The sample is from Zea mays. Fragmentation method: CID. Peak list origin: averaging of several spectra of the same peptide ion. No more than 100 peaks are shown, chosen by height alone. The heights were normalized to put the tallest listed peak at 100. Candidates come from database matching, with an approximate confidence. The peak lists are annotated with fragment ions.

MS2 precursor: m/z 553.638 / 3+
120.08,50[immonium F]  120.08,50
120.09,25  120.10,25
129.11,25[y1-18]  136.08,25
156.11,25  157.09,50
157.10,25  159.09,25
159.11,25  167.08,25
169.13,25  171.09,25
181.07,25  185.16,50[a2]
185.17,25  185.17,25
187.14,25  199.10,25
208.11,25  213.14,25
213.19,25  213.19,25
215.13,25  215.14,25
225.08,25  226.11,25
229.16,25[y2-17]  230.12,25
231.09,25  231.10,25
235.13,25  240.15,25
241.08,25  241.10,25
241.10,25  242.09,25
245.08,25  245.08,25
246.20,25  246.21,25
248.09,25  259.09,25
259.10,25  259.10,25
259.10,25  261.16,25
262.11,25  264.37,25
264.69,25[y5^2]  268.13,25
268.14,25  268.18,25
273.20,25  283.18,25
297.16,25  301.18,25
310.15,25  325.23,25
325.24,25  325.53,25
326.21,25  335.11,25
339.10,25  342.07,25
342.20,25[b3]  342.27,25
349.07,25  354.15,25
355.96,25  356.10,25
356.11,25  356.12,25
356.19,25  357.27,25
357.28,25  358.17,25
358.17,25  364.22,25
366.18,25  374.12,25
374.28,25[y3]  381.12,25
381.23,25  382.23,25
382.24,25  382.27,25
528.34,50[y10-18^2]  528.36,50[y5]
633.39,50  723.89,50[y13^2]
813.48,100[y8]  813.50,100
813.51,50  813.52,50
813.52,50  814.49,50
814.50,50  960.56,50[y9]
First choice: VLEEDLFPSTPGKVK
Match probability: 90%
Modified residues: none | Formula: C76H123N17O24 | Intensity explained: 18% | Bonds covered: 6 of 14